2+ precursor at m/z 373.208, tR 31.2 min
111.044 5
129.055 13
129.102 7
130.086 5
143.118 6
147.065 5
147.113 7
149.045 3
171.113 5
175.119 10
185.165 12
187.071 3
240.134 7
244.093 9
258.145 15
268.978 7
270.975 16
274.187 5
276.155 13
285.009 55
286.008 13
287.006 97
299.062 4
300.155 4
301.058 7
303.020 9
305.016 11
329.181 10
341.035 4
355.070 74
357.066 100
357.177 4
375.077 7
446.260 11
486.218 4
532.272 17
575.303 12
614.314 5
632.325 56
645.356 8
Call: LGEGLEK
How sure: high, 99%
Other candidates: none found
Modifications: none; Formula: C32H56N8O12; Theoretical neutral mass: 744.4018 Da; Backbone bonds with an ion: 6 of 6; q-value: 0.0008; Precursor neutral mass: 744.401 Da; Residues whose order the peaks leave open: none
Annotation:
111.044 5 unknown
129.055 13 unknown
129.102 7 y1-H2O
130.086 5 y1-NH3
143.118 6 a2
147.065 5 unknown
147.113 7 y1
149.045 3 unknown
171.113 5 b2
175.119 10 unknown
185.165 12 unknown
187.071 3 unknown
240.134 7 unknown
244.093 9 internal GEG
258.145 15 y2-H2O
268.978 7 unknown
270.975 16 unknown
274.187 5 unknown
276.155 13 y2
285.009 55 unknown
286.008 13 unknown
287.006 97 unknown
299.062 4 unknown
300.155 4 b3
301.058 7 unknown
303.020 9 unknown
305.016 11 unknown
329.181 10 a4
341.035 4 unknown
355.070 74 unknown
357.066 100 unknown
357.177 4 b4
375.077 7 unknown
446.260 11 y4
486.218 4 unknown
532.272 17 unknown
575.303 12 y5
614.314 5 y6-H2O
632.325 56 y6
645.356 8 unknown

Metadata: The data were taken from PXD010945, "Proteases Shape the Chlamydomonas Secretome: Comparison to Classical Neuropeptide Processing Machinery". Taxon: Chlamydomonas reinhardtii. Sample details: material: soluble secretome of mating gametes; extract: SDS-PAGE gel slice, tryptic digest. The proteins were cleaved with trypsin. Instrument for these spectra: Orbitrap Fusion.